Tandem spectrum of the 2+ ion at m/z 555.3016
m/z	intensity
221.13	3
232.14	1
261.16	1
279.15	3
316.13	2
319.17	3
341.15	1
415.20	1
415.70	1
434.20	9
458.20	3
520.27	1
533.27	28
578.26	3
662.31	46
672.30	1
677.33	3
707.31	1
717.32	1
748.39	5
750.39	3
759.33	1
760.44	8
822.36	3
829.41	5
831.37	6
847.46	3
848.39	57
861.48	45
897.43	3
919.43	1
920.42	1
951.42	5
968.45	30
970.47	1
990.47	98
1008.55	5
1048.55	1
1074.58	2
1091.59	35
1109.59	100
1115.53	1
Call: TFTK[hydroxyisobutyryl]WVNK
Match probability: 20%
Other contenders: TFTKWVNK[hydroxyisobutyryl] (prob. 15%)
Neutral mass: 1108.589 Da
Ion assignments (first sequence): 221.13 is a2 | 261.16 is y2 | 750.39 is b5 | 760.44 is y5 | 861.48 is y6 | 1008.55 is y7

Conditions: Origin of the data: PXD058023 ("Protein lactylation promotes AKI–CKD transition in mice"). The sample was taken from Mus musculus. Sample conditions: material: kidney. Proteins were subjected to digestion with trypsin. Acquired on timsTOF Pro. Fragments with a clear isotope pattern were recalculated as singly charged ions.